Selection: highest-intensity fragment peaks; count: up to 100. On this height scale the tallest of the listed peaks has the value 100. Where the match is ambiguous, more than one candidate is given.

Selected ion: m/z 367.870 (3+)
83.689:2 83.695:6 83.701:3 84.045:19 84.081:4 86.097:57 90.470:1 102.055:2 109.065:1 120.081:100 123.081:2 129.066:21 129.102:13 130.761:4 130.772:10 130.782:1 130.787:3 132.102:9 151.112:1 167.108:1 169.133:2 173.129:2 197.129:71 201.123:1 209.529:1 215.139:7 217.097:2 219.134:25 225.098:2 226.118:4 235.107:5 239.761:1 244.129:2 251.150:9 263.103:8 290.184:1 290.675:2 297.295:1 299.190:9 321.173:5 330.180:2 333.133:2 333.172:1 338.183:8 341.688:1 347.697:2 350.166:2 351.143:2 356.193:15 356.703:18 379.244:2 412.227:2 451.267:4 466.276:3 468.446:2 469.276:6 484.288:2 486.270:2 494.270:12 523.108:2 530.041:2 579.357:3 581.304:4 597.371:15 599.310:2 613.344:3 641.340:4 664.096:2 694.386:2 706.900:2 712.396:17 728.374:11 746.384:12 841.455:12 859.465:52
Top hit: EIFDKIHSL (firm)
Modified residues: none | Theoretical neutral mass: 1100.5866 Da | Share of listed intensity explained: 66% | Cleavages seen: 7 of 8
Annotation: 132.102 y_1 | 219.134 y_2 | 356.193 y_3 | 469.276 y_4 | 597.371 y_5 | 299.190 y_5++ | 712.396 y_6 | 356.703 y_6++ | 859.465 y_7 | 201.123 y_2-H2O | 338.183 y_3-H2O | 451.267 y_4-H2O | 579.357 y_5-H2O | 290.184 y_5-H2O++ | 290.675 y_5-NH3++ | 694.386 y_6-H2O | 347.697 y_6-H2O++ | 841.455 y_7-H2O | 102.055 a_1 | 215.139 a_2 | 225.098 internal-HS | 235.107 internal-FD-CO | 244.129 internal-DK | 251.150 internal-IH | 263.103 internal-FD | 379.244 internal-KIH | 466.276 internal-KIHS | 494.270 internal-DKIH | 84.045 imm E-H2O | 84.081 imm K-NH3 | 86.097 imm L/I | 120.081 imm F

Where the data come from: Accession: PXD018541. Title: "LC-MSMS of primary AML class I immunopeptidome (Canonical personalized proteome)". The sample was taken from Homo sapiens. Sample details: material: leukemic blasts; clinical group: acute myeloid leukemia; extract: MHC class I peptides. Data were acquired on peptides that had not been treated with a protease. Data were collected on Q Exactive HF.